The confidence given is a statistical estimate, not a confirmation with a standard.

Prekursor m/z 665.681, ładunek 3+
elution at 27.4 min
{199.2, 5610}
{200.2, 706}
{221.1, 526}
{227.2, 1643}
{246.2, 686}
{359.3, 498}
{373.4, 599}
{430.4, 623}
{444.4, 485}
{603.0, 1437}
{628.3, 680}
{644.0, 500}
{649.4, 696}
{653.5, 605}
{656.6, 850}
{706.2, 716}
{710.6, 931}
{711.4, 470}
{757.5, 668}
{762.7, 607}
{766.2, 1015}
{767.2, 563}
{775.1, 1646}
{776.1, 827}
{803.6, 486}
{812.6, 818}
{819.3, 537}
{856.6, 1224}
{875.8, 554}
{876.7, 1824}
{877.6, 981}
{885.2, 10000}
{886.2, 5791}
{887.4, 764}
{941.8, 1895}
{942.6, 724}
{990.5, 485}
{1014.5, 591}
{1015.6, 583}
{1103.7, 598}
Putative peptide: IIGYENTTNGEHHVALVK
Match probability: 99%
Formula: C88H139N25O28 | Theoretical neutral mass: 1994.0221 Da | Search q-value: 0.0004 | From protein: Riboflavin biosynthesis protein RibBA (ribBA, B8I3K8) | Protein positions: 222-239 | Organism: Ruminiclostridium cellulolyticum | Precursor neutral mass: 1994.021 Da | Stretches of unproven order: N9-E11, H12-V14, V17-K18
Assignments:
199.2,a2
227.2,b2
246.2,y2
359.3,y3
430.4,y4
603.0,y11 2+
628.3,y17 3+
649.4,y6-NH3
653.5,y12 2+
710.6,y13 2+
766.2,y14-H2O 2+
775.1,y14 2+
803.6,y7
856.6,y15 2+
885.2,y16 2+
941.8,y17 2+
1103.7,y10

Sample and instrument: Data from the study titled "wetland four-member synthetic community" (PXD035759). Sample details: organism: Ruminiclostridium cellulolyticum + Desulfovibrio vulgaris + Methanospirillum hungatei + Methanosaeta concilii; strain: H10 + Hildenborough + JF-1 + GP6; material: cells (quad-culture cell pellet); medium: modified VM medium with 10 g/L cellulose. Cleavage enzyme: trypsin. Note that the data were acquired on LTQ Orbitrap Elite with HCD fragmentation. Expect fragment mass errors of up to 0.5 m/z.